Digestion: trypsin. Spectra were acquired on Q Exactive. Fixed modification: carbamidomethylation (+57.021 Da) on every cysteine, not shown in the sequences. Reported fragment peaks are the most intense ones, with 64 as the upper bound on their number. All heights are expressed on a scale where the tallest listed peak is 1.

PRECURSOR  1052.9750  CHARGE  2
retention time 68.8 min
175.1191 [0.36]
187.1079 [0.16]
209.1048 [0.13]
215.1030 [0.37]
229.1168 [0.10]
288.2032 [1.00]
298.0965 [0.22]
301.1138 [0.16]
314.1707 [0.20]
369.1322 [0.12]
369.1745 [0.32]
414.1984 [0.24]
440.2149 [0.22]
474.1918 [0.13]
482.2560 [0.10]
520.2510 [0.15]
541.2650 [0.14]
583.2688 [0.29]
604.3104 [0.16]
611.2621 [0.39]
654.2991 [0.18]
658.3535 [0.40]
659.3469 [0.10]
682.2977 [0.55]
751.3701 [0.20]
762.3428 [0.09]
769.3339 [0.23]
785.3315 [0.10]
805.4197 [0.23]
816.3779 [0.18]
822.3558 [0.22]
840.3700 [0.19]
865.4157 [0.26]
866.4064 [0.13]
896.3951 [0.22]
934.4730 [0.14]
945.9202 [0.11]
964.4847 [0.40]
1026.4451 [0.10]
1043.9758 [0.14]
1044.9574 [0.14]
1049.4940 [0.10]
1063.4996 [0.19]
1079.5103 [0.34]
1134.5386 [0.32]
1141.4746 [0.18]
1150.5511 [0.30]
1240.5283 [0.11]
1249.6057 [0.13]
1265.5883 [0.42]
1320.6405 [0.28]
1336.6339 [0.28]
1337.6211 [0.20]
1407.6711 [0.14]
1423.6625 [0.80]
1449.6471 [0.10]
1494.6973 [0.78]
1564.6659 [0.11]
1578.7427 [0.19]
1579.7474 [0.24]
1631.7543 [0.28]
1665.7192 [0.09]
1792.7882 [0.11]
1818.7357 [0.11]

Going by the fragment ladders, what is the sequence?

The precursor ion at m/z 1052.9750 carries charge 2+, so its neutral mass is 2103.935 Da.

Start at 19.018 (water plus a proton) and follow the y series from the C-terminus:
y1 175.1191: +156.1013 = R
y2 288.2032: +113.0841 = L/I
y(n) 604.3104: +316.1072 = an unassigned stretch
y(n) 751.3701: +147.0597 = F
y(n) 865.4157: +114.0456 = N
y(n) 964.4847: +99.0690 = V
y(n) 1079.5103: +115.0256 = D
y(n) 1265.5883: +186.0780 = W
y(n) 1336.6339: +71.0456 = A
y(n) 1423.6625: +87.0286 = S
y(n) 1494.6973: +71.0348 = A
y(n) 1631.7543: +137.0570 = H
From the last y ion to the intact peptide (MH+): 473.19 = an unassigned stretch

In the b series, reading runs from the N-terminus and begins at a proton (1.007):
b2 215.1030: +214.0957 = maybe D + V; order not shown
b3 314.1707: +99.0677 = V
b5 611.2621: +297.0914 = maybe C(+57.02) + H; order not shown
b6 682.2977: +71.0356 = A
b7 769.3339: +87.0362 = S
b8 840.3700: +71.0361 = A
b9 1026.4451: +186.0751 = W
b10 1141.4746: +115.0295 = D
b11 1240.5283: +99.0537 = V

Across the two ladders, b 314.1707 to the complement of y 1631.7543: 160.02 = C(+57.02)

So far the sequence reads [214.0957]VCHASAWDVNF[316.1072]LR, with masses in place of the unread parts. L stands for leucine or isoleucine, which have the same mass.

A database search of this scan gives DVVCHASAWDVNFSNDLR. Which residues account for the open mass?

214.0957: DV, 214.095 by calculation
316.1072: SND, 316.102 by calculation
Whole peptide: calculated 2103.943 Da, measured 2103.935.

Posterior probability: 99%
Assignments:
| m/z | ion |
|---|---|
| 175.1191 | y1 |
| 187.1079 | a2 |
| 209.1048 | internal HA |
| 215.1030 | b2 |
| 229.1168 | internal DL |
| 288.2032 | y2 |
| 298.0965 | internal CH |
| 314.1707 | b3 |
| 369.1322 | internal CHA |
| 583.2688 | a5 |
| 604.3104 | y5 |
| 611.2621 | b5 |
| 654.2991 | a6 |
| 682.2977 | b6 |
| 751.3701 | y6 |
| 769.3339 | b7 |
| 816.3779 | y14²⁺ |
| 822.3558 | b8-H2O |
| 840.3700 | b8 |
| 865.4157 | y7 |
| 896.3951 | y15²⁺ |
| 964.4847 | y8 |
| 1026.4451 | b9 |
| 1043.9758 | precursor-H2O²⁺ |
| 1079.5103 | y9 |
| 1141.4746 | b10 |
| 1240.5283 | b11 |
| 1265.5883 | y10 |
| 1336.6339 | y11 |
| 1423.6625 | y12 |
| 1494.6973 | y13 |
| 1631.7543 | y14 |